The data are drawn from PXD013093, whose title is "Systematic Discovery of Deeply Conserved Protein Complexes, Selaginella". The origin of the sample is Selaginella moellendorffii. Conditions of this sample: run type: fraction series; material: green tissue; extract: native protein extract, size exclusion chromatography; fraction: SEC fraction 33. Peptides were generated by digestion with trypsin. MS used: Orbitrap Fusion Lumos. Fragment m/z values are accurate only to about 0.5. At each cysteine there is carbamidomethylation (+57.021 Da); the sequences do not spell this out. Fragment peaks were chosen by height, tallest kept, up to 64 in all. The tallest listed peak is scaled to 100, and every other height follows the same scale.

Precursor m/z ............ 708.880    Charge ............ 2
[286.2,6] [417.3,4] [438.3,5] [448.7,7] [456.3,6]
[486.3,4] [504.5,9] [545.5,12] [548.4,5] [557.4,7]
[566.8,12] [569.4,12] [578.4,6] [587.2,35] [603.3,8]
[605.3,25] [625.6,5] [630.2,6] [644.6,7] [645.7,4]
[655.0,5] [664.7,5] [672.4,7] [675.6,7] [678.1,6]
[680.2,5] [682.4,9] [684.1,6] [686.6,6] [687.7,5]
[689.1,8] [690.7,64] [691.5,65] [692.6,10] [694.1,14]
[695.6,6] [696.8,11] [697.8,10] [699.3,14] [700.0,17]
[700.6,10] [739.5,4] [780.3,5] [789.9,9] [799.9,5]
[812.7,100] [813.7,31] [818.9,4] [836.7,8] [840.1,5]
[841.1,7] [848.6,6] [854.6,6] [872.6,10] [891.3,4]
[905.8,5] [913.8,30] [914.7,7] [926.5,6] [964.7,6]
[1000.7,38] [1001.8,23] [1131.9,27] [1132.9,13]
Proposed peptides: {"DGIMSTPAVSAVIR": "good"}
PTMs: none; Elemental formula: C60H105N17O20S; Calculated monoisotopic mass: 1415.7442 Da; Bond coverage: 6 of 13; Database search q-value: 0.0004; Order not fixed by the main ion series: D1-I3, P7-A8, S10-R14
Marked peaks: 286.2: b3 | 417.3: b4 | 486.3: b5-H2O | 504.5: b5 | 545.5: y5 | 566.8: y11++ | 605.3: b6 | 644.6: y6 | 700.0: precursor-H2O++ | 812.7: y8 | 813.7: y8 13C | 854.6: b9-H2O | 872.6: b9 | 913.8: y9 | 914.7: y9 13C | 1000.7: y10 | 1001.8: y10 13C | 1131.9: y11 | 1132.9: y11 13C